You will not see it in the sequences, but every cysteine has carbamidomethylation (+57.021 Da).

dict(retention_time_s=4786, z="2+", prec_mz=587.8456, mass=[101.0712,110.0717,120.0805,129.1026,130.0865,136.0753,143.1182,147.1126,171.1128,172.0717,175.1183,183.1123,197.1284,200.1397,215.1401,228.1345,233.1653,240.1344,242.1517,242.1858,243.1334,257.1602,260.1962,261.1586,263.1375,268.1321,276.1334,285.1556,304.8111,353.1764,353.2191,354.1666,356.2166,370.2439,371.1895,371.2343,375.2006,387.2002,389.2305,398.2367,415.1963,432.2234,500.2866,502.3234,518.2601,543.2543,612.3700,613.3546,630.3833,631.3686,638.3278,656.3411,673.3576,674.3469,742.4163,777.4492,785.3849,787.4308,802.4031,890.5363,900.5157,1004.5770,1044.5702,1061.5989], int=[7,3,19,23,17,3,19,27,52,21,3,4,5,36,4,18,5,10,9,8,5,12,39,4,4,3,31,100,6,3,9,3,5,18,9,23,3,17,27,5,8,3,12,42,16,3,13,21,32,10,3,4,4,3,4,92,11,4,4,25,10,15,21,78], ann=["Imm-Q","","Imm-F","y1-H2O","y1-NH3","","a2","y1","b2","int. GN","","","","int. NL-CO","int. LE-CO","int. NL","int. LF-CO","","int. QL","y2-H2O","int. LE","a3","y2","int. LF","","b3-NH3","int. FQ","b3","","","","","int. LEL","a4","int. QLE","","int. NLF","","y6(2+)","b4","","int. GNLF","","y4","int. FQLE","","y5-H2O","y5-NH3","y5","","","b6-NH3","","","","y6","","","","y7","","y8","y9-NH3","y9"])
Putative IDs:
1. IGNLFQLELK (confident)
Modifications: none; Molecular formula: C55H91N13O15; Calculated monoisotopic mass: 1173.6758 Da; Explained intensity: 84%

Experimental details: The sample was taken from Homo sapiens. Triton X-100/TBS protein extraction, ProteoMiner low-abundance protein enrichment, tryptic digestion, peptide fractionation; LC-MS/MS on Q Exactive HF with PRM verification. Recorded for this sample: material: liver tissue; method: LC-MS/MS, Q Exactive HF. How were the ions fragmented? By HCD.